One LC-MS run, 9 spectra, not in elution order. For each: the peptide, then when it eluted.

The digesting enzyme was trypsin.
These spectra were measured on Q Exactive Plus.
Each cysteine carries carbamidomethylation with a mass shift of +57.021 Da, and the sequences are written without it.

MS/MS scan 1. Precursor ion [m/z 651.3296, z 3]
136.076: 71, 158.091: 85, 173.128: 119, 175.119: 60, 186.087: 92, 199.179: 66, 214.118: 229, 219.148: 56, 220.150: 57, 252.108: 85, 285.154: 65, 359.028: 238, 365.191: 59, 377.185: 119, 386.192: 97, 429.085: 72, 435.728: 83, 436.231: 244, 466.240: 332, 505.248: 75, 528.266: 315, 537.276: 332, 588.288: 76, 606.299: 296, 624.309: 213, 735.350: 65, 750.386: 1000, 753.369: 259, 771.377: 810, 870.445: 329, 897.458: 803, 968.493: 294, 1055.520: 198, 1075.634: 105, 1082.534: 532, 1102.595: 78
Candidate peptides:
  HNLASTFVNAFVNAGFSR [99%]
Assignments:
* 175.119 = y1
* 466.240 = y4
* 537.276 = y5
* 750.386 = y7
* 897.458 = y8
* 968.493 = y9
* 1082.534 = y10
* 252.108 = b2
* 365.191 = b3
* 436.231 = b4
* 624.309 = b6
* 771.377 = b7
* 386.192 = b7^2
* 870.445 = b8
* 435.728 = b8^2
* 1055.520 = b10
* 528.266 = b10^2
* 158.091 = y1-17
* 505.248 = b5-18
* 606.299 = b6-18
* 753.369 = b7-18
* 377.185 = b7-18^2
* 186.087 = int NA
* 214.118 = int VN
* 285.154 = int VNA
Eluted at 53.6 min

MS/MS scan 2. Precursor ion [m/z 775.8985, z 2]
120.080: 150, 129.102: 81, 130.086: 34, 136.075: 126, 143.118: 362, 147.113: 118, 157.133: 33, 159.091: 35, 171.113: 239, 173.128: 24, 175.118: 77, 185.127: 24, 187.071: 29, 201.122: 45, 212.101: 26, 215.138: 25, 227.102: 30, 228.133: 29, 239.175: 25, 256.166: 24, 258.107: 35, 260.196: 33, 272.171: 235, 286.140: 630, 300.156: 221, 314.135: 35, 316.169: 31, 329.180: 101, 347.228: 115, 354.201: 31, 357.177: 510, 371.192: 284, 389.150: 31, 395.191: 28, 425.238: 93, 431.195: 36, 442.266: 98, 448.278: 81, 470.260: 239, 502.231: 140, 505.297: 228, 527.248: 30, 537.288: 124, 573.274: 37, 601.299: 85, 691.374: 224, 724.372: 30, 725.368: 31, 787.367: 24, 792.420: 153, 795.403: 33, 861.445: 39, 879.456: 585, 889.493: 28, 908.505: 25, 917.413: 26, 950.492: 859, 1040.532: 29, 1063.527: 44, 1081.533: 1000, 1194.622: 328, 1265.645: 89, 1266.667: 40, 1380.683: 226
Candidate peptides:
  AVDALMASTWGTSIK [99%]
Assignments:
* 147.113 = y1
* 260.196 = y2
* 347.228 = y3
* 448.278 = y4
* 505.297 = y5
* 691.374 = y6
* 792.420 = y7
* 879.456 = y8
* 950.492 = y9
* 1081.533 = y10
* 1194.622 = y11
* 1265.645 = y12
* 1380.683 = y13
* 171.113 = b2
* 286.140 = b3
* 357.177 = b4
* 470.260 = b5
* 601.299 = b6
* 129.102 = y1-18
* 130.086 = y1-17
* 861.445 = y8-18
* 1063.527 = y10-18
* 143.118 = a2
* 329.180 = a4
* 442.266 = a5
* 157.133 = int AL-28
* 173.128 = int SI-28
* 185.127 = int AL
* 187.071 = int DA
* 201.122 = int SI
* 300.156 = int DAL
* 316.169 = int ALM
* 431.195 = int DALM
* 159.091 = W immonium
Eluted at 42.1 min

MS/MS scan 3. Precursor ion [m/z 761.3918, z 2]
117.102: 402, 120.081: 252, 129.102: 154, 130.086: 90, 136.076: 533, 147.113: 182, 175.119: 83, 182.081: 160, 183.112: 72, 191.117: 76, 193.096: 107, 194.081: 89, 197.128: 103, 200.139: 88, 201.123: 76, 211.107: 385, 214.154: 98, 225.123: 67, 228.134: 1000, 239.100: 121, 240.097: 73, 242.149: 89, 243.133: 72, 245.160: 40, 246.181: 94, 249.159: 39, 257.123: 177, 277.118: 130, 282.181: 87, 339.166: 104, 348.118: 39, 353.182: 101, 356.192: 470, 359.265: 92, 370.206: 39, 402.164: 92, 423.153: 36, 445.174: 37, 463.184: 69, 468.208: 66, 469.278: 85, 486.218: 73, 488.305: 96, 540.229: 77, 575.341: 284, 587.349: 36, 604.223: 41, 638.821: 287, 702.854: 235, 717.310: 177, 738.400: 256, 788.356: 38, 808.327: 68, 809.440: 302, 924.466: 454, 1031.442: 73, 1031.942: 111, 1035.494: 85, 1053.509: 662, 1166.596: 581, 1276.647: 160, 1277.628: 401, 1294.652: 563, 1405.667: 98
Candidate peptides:
  VQQLEDAYSELVK [99%]
Assignments:
* 147.113 = y1
* 246.181 = y2
* 359.265 = y3
* 488.305 = y4
* 575.341 = y5
* 738.400 = y6
* 809.440 = y7
* 924.466 = y8
* 1053.509 = y9
* 1166.596 = y10
* 1294.652 = y11
* 228.134 = b2
* 356.192 = b3
* 469.278 = b4
* 129.102 = y1-18
* 130.086 = y1-17
* 1035.494 = y9-18
* 1276.647 = y11-18
* 1277.628 = y11-17
* 638.821 = y11-18^2
* 702.854 = y12-18^2
* 211.107 = b2-17
* 339.166 = b3-17
* 200.139 = a2
* 214.154 = int QL-28
* 225.123 = int LE-18
* 242.149 = int QL
* 243.133 = int LE
* 257.123 = int QQ
* 370.206 = int QQL
* 486.218 = int QLED
* 136.076 = Y immonium
Eluted at 37.0 min

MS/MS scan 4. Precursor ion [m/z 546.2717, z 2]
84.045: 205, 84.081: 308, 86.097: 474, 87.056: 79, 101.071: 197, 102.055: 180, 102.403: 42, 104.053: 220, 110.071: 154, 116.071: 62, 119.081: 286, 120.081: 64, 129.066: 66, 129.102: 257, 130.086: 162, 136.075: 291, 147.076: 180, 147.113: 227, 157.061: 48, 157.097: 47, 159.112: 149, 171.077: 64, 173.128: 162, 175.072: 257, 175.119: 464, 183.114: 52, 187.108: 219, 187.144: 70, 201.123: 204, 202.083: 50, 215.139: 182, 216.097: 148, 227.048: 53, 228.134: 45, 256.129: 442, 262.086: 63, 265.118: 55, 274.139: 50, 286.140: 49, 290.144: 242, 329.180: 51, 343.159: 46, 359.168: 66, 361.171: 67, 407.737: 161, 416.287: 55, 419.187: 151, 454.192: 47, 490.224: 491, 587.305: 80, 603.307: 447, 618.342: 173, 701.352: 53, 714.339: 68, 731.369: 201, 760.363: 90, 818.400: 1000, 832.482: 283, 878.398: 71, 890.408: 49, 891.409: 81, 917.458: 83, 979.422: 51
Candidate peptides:
  SSVSQLAEDR [99%]
Assignments:
* 175.119 = y1
* 290.144 = y2
* 419.187 = y3
* 490.224 = y4
* 603.307 = y5
* 731.369 = y6
* 818.400 = y7
* 917.458 = y8
* 175.072 = b2
* 274.139 = b3
* 361.171 = b4
* 714.339 = y6-17
* 157.061 = b2-18
* 256.129 = b3-18
* 343.159 = b4-18
* 147.076 = a2
* 159.112 = int SV-28
* 187.108 = int SV
* 216.097 = int SQ
* 329.180 = int SQL
* 84.045 = E-18 immonium
* 86.097 = L/I immonium
* 101.071 = Q immonium
* 102.055 = E immonium
Eluted at 18.5 min

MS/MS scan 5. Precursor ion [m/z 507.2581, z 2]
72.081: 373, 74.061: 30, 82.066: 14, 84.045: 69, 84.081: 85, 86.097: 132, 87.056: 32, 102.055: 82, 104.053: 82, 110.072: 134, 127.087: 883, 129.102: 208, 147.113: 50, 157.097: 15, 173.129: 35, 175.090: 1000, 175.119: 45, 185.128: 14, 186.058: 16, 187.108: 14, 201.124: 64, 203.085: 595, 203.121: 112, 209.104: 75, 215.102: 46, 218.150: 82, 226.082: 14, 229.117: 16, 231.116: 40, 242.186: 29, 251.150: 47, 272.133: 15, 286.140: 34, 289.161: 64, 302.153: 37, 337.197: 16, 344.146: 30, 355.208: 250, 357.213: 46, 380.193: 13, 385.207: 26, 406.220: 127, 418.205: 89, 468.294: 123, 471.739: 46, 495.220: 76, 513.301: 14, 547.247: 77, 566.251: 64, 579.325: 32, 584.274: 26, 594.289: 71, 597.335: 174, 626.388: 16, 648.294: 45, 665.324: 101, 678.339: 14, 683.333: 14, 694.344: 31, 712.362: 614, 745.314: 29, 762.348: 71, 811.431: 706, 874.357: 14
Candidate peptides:
  AMVDEIHAK [99%]
Assignments:
* 147.113 = y1
* 218.150 = y2
* 355.208 = y3
* 468.294 = y4
* 597.335 = y5
* 712.362 = y6
* 811.431 = y7
* 406.220 = y7^2
* 471.739 = y8^2
* 203.085 = b2
* 302.153 = b3
* 129.102 = y1-18
* 201.124 = y2-17
* 337.197 = y3-18
* 579.325 = y5-18
* 175.090 = a2
* 187.108 = int VD-28
* 203.121 = int MV-28
* 209.104 = int HA
* 215.102 = int VD
* 231.116 = int MV
* 251.150 = int IH
* 344.146 = int VDE
* 380.193 = int EIH
* 495.220 = int DEIH
* 72.081 = V immonium
* 84.045 = E-18 immonium
* 84.081 = K-17 immonium
* 86.097 = L/I immonium
* 102.055 = E immonium
* 104.053 = M immonium
* 110.072 = H immonium
Eluted at 17.1 min

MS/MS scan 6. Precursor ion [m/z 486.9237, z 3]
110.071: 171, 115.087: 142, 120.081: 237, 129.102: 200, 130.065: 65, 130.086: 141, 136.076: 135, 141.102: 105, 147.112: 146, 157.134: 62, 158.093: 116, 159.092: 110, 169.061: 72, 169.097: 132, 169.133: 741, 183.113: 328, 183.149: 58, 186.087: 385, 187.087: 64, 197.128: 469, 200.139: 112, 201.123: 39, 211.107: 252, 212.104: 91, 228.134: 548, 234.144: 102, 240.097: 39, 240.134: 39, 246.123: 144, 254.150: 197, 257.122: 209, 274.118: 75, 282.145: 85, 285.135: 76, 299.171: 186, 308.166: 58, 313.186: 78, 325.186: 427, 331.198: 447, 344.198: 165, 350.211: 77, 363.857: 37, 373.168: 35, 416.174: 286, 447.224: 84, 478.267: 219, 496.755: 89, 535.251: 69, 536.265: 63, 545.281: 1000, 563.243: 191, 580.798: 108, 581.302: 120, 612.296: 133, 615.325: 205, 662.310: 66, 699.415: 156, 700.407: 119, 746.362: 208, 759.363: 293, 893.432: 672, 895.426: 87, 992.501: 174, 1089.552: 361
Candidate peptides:
  LNAAPVFMHFPSK [99%]
Assignments:
* 147.112 = y1
* 234.144 = y2
* 331.198 = y3
* 478.267 = y4
* 615.325 = y5
* 308.166 = y5^2
* 746.362 = y6
* 893.432 = y7
* 447.224 = y7^2
* 992.501 = y8
* 496.755 = y8^2
* 1089.552 = y9
* 545.281 = y9^2
* 580.798 = y10^2
* 228.134 = b2
* 299.171 = b3
* 129.102 = y1-18
* 130.086 = y1-17
* 313.186 = y3-18
* 211.107 = b2-17
* 282.145 = b3-17
* 200.139 = a2
* 141.102 = int AP-28
* 158.093 = int NA-28
* 169.097 = int AP
* 169.133 = int PV-28
* 186.087 = int NA
* 197.128 = int PV
* 240.134 = int AAP
* 257.122 = int NAA
* 285.135 = int HF
* 344.198 = int PVF
* 416.174 = int FMH
* 563.243 = int FMHF
* 612.296 = int PVFMH
* 759.363 = int PVFMHF
* 110.071 = H immonium
* 120.081 = F immonium
* 581.302 = y10^2 M+1
Eluted at 38.0 min

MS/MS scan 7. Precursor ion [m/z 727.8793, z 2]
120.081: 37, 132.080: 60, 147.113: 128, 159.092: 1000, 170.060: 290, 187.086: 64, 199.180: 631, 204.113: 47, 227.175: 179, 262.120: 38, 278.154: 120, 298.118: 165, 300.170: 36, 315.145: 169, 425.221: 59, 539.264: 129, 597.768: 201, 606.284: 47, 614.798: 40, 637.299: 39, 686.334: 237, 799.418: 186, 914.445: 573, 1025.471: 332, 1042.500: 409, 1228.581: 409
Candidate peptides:
  LLWQDLFNFMK [99%]
Assignments:
* 147.113 = y1
* 278.154 = y2
* 425.221 = y3
* 539.264 = y4
* 686.334 = y5
* 799.418 = y6
* 914.445 = y7
* 1042.500 = y8
* 1228.581 = y9
* 614.798 = y9^2
* 227.175 = b2
* 1025.471 = y8-17
* 606.284 = y9-17^2
* 199.180 = a2
* 262.120 = int FN
* 300.170 = int LW
* 315.145 = int WQ
* 120.081 = F immonium
* 159.092 = W immonium
Eluted at 67.7 min

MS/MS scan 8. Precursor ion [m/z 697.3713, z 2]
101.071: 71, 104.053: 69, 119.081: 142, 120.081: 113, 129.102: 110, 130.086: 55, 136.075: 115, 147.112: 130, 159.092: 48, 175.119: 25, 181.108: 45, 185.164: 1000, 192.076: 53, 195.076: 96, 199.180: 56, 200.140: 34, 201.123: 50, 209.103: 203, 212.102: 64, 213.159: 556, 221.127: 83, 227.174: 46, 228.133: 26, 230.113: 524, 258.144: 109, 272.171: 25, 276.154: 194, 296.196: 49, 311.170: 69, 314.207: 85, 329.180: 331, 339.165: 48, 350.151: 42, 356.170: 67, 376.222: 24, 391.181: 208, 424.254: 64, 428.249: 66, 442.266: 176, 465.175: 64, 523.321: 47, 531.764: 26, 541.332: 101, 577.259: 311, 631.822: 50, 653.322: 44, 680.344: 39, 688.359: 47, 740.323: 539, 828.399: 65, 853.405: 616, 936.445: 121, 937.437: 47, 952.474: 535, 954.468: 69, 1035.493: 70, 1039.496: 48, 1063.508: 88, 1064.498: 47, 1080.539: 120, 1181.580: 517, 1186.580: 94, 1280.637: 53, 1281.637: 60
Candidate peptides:
  IVTQVIYWDEK [99%]
Assignments:
* 147.112 = y1
* 276.154 = y2
* 391.181 = y3
* 577.259 = y4
* 740.323 = y5
* 853.405 = y6
* 952.474 = y7
* 1080.539 = y8
* 1181.580 = y9
* 1280.637 = y10
* 213.159 = b2
* 314.207 = b3
* 442.266 = b4
* 541.332 = b5
* 129.102 = y1-18
* 130.086 = y1-17
* 258.144 = y2-18
* 1063.508 = y8-17
* 531.764 = y8-18^2
* 631.822 = y10-18^2
* 296.196 = b3-18
* 424.254 = b4-18
* 523.321 = b5-18
* 185.164 = a2
* 688.359 = p-18^2
* 200.140 = int QV-28
* 201.123 = int VT
* 212.102 = int TQ-18
* 228.133 = int QV
* 230.113 = int TQ
* 311.170 = int VTQ-18
* 329.180 = int VTQ
* 350.151 = int YW
* 376.222 = int VIY
* 428.249 = int VTQV
* 465.175 = int YWD
* 101.071 = Q immonium
* 136.075 = Y immonium
* 159.092 = W immonium
* 1281.637 = y10 M+1
Eluted at 37.6 min

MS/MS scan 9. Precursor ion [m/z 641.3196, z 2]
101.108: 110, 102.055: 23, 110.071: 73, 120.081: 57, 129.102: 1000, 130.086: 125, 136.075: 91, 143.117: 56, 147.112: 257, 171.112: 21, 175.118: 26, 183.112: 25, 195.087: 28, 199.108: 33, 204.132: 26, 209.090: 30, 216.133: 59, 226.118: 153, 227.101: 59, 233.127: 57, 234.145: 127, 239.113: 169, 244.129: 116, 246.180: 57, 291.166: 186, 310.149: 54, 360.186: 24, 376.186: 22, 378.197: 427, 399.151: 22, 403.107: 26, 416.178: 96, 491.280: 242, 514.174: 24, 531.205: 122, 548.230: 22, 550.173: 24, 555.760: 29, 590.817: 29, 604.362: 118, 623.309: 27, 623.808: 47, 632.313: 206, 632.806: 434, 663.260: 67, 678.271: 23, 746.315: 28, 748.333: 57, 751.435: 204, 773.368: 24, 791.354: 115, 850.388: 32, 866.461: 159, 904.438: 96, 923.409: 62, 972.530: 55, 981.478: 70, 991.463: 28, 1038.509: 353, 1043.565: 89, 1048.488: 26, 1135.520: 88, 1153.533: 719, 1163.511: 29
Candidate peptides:
  KDGDDFLLSGSK [99%]
Assignments:
* 147.112 = y1
* 234.145 = y2
* 291.166 = y3
* 378.197 = y4
* 491.280 = y5
* 604.362 = y6
* 751.435 = y7
* 866.461 = y8
* 981.478 = y9
* 1038.509 = y10
* 1153.533 = y11
* 244.129 = b2
* 416.178 = b4
* 531.205 = b5
* 678.271 = b6
* 791.354 = b7
* 904.438 = b8
* 991.463 = b9
* 1048.488 = b10
* 1135.520 = b11
* 129.102 = y1-18
* 130.086 = y1-17
* 360.186 = y4-18
* 226.118 = b2-18
* 227.101 = b2-17
* 399.151 = b4-17
* 514.174 = b5-17
* 101.108 = a1
* 216.133 = a2
* 632.313 = p-18^2
* 632.806 = p-17^2
* 376.186 = int DFL
* 403.107 = int DGDD
* 120.081 = F immonium
Eluted at 25.3 min